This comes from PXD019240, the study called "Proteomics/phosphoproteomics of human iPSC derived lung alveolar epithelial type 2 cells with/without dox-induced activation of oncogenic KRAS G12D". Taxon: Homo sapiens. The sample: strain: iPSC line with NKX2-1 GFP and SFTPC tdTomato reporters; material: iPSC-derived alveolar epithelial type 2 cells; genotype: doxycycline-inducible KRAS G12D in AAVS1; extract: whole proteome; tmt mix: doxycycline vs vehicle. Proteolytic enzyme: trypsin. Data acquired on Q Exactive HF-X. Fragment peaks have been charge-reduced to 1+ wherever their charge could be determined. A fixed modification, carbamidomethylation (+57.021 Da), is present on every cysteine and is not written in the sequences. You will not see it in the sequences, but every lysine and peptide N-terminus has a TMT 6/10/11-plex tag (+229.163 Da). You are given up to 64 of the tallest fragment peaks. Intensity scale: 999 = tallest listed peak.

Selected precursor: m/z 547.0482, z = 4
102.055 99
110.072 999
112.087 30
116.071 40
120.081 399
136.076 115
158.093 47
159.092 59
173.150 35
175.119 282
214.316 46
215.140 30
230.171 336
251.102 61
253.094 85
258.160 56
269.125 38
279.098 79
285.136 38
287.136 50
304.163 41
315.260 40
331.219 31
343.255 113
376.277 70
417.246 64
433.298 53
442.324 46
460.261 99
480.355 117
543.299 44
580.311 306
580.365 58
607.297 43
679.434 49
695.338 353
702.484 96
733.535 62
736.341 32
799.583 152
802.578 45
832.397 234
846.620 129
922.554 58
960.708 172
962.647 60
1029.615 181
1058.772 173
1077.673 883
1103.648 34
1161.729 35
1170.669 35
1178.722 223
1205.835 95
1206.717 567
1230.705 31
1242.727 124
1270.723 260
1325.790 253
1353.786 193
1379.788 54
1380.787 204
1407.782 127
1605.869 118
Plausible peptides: {"LVKYDEFHDYLER": "confident"}
Chemical formula: C96[13C]8H155N21[15N]2O28
Intensity explained: 69%
Taxon: Homo sapiens
Order not fixed by the main ion series: none
What each peak is: y1 175.119 | y2 304.163 | y3 417.246 | y4 580.311 | y5 695.338 | y6 832.397 | b1 343.255 | b2 442.324 | b3 799.583 | b4 962.647 | b5 1077.673 | b6 1206.717 | b7 1353.786 | b9 1605.869 | y1-NH3 158.093 | y2-NH3 287.136 | a1 315.260 | a6 1178.722 | a7 1325.790 | int YD-CO 251.102 | int HD 253.094 | int YD 279.098 | int FH 285.136 | Imm-E 102.055 | Imm-H 110.072 | Imm-R-NH3 112.087 | Imm-F 120.081 | Imm-Y 136.076 | intact tag 230.171